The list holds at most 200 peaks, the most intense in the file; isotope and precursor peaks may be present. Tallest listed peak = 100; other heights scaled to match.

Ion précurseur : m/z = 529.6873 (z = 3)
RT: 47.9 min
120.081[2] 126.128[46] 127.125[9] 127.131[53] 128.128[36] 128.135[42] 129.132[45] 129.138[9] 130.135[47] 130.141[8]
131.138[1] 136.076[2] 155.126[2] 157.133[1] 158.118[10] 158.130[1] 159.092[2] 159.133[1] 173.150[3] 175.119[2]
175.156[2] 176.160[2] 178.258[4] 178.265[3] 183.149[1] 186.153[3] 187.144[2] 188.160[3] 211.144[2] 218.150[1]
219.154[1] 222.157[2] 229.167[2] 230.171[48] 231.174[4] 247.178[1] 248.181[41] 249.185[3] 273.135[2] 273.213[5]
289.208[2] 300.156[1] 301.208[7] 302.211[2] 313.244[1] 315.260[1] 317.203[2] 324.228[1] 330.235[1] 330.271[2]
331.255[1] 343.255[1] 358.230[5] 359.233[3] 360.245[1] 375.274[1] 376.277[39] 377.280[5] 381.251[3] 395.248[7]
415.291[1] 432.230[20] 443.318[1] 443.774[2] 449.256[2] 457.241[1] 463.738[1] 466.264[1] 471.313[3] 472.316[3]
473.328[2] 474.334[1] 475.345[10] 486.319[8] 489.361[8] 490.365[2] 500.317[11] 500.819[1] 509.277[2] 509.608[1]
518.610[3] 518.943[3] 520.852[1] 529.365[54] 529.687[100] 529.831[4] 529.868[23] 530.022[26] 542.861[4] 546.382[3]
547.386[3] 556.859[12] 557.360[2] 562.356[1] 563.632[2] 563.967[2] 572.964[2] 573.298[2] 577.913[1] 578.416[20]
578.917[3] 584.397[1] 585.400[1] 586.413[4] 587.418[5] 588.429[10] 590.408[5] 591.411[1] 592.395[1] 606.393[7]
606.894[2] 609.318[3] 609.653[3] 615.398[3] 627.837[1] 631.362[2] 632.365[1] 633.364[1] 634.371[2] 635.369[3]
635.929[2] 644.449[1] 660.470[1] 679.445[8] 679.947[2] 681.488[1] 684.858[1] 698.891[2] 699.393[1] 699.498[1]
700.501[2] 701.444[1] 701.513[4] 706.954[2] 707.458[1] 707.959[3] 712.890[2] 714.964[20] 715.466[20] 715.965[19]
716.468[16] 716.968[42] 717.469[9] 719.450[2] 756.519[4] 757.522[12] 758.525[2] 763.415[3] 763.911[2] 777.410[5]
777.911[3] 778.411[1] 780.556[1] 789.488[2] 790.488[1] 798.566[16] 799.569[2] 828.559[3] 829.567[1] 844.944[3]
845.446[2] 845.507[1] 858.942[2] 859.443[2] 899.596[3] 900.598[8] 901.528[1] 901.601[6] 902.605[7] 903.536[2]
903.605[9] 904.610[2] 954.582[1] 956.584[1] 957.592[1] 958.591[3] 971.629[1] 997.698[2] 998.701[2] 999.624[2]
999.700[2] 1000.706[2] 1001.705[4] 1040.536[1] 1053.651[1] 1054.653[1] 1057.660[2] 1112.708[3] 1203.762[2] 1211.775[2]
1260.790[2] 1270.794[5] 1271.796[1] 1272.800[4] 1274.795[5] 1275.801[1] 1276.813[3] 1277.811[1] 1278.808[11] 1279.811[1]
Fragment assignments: [(376.28, "y1"), (475.35, "y2"), (588.43, "y3"), (701.51, "y4"), (798.57, "y5"), (578.42, "y6^2+"), (635.93, "y7^2+"), (317.20, "b1"), (432.23, "b2"), (789.49, "b3"), (395.25, "b3^2+"), (443.77, "b4^2+"), (999.62, "b5"), (500.32, "b5^2+"), (1112.71, "b6"), (556.86, "b6^2+"), (1211.78, "b7"), (606.39, "b7^2+"), (289.21, "a1"), (971.63, "a5"), (529.69, "precursor^3+"), (324.23, "int PLL"), (681.49, "int K[+229.1629]PLL"), (230.17, "intact tag"), (126.13, "reporter ion"), (127.13, "reporter ion"), (127.13, "reporter ion"), (128.13, "reporter ion"), (128.14, "reporter ion"), (129.13, "reporter ion"), (129.14, "reporter ion"), (130.14, "reporter ion"), (130.14, "reporter ion"), (131.14, "reporter ion"), (231.17, "intact tag 13C"), (377.28, "y1 13C"), (500.82, "b5^2+ 13C"), (530.02, "precursor^3+ 13C"), (557.36, "b6^2+ 13C"), (578.92, "y6^2+ 13C"), (606.89, "b7^2+ 13C"), (790.49, "b3 13C"), (799.57, "y5 13C")]
Top candidate: [+229.1629]-SDK[+229.1629]PLLVK[+229.1629] 0.99
Mods: a TMT 6/10/11-plex tag on the N-terminus, a TMT 6/10/11-plex tag on K3 and a TMT 6/10/11-plex tag on K8; Matched intensity: 52%; Backbone bonds with an ion: 7 of 7; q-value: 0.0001; Species: Cricetulus griseus; Stretches of unproven order: none

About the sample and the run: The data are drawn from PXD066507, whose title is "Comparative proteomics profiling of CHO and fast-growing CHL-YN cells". The sample under study is from Cricetulus griseus. Sample details: tmt channels: CHO-K1-IgG cells, CHL-YN-IgG cells, lung tissue (triplicates); fraction: 24. Proteins were digested with trypsin. Note that the data were acquired on Orbitrap Fusion Lumos with HCD fragmentation.